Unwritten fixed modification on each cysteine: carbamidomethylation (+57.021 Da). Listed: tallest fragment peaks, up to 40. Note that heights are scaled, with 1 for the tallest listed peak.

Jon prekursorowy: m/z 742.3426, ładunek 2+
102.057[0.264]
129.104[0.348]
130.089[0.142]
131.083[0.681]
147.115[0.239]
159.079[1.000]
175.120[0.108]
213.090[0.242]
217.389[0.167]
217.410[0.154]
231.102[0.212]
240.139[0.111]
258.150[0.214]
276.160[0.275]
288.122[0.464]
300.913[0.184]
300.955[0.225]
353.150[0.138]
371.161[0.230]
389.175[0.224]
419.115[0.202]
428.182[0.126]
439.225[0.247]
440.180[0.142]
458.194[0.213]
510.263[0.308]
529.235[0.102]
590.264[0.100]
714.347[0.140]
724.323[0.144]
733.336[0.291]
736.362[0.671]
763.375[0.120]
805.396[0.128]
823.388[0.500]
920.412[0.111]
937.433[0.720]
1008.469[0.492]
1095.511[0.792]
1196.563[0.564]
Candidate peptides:
1. SAETSANSPEAYEK - 0.99
Calculated mass: 1482.6474 Da; Precursor mass error: +15.6 ppm; Explained intensity: 83%; Bonds covered: 11 of 13; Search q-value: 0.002; Observed mass: 1482.671 Da; Order not shown by the fragments: S1-A2, P9-E10
Interpreted peaks:
* 102.057 = E immonium
* 129.104 = y1-H2O
* 130.089 = y1-NH3
* 131.083 = a2
* 147.115 = y1
* 159.079 = b2
* 213.090 = int. ET-H2O
* 231.102 = int. ET
* 258.150 = y2-H2O
* 276.160 = y2
* 288.122 = b3
* 371.161 = b4-H2O
* 389.175 = b4
* 428.182 = int. NSPE
* 439.225 = y3
* 458.194 = b5-H2O
* 510.263 = y4
* 529.235 = b6-H2O
* 590.264 = y11-NH3++
* 733.336 = parent-H2O++
* 736.362 = y6
* 823.388 = y7
* 920.412 = y8-NH3
* 937.433 = y8
* 1008.469 = y9
* 1095.511 = y10
* 1196.563 = y11

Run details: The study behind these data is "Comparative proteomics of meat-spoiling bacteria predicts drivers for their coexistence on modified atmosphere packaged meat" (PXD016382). Experimental condition: material: bacterial cells; medium: meat simulation medium; time: exponential growth phase. Digestion: trypsin. The fragmentation method was HCD, and the measurements were made on Q Exactive HF-X.